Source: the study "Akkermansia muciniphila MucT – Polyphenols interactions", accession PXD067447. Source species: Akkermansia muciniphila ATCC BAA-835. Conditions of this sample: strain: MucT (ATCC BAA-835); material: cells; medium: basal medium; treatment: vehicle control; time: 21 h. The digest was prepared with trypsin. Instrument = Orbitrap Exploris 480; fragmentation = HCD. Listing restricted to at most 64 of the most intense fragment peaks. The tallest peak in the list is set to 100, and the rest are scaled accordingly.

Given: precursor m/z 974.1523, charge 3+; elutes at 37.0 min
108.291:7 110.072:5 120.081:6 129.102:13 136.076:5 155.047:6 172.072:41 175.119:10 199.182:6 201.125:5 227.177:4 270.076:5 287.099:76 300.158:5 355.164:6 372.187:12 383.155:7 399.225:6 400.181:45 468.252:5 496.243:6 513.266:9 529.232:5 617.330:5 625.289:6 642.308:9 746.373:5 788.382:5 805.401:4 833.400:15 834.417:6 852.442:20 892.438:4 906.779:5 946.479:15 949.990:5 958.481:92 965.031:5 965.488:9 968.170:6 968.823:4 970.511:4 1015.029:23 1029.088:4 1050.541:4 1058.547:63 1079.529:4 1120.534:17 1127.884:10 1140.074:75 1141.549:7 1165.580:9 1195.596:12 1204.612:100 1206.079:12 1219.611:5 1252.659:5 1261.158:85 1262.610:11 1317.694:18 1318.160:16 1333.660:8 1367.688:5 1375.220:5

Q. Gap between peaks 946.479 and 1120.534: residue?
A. Gap 174.055: cysteine (C) with propionamide, residue mass 174.046.

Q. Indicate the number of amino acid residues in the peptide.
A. It has 25 residues.

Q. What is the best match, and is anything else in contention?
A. NGDIIEYSIPDRTLNVC(pam)LSEEEIAR
Estimated confidence: 0.90

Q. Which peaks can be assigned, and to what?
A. 175.119 -> y(1), 617.330 -> y(5), 746.373 -> y(6), 833.400 -> y(7), 946.479 -> y(8), 1120.534 -> y(9), 1219.611 -> y(10), 1333.660 -> y(11), 852.442 -> y(14) 2+, 958.481 -> y(16) 2+, 1015.029 -> y(17) 2+, 1058.547 -> y(18) 2+, 1140.074 -> y(19) 2+, 1204.612 -> y(20) 2+, 1261.158 -> y(21) 2+, 1317.694 -> y(22) 2+, 172.072 -> b(2), 287.099 -> b(3), 400.181 -> b(4), 513.266 -> b(5), 642.308 -> b(6), 300.158 -> y(5)-H2O 2+, 1195.596 -> y(20)-H2O 2+, 155.047 -> b(2)-NH3, 270.076 -> b(3)-NH3, 383.155 -> b(4)-NH3, 496.243 -> b(5)-NH3, 625.289 -> b(6)-NH3, 892.438 -> b(16)-NH3 2+, 1079.529 -> b(19)-NH3 2+, 372.187 -> a(4), 199.182 -> int. II-CO, 201.125 -> int. SI, 227.177 -> int. II, 399.225 -> int. GDII, 136.076 -> immonium Y

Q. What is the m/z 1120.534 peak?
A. The ion at m/z 1120.534 is y(9), corresponding to the last 9 residues (CLSEEEIAR), charge 1+.

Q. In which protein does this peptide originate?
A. Dihydroxy-acid dehydratase (ilvD, B2UR52), residues 497 to 521.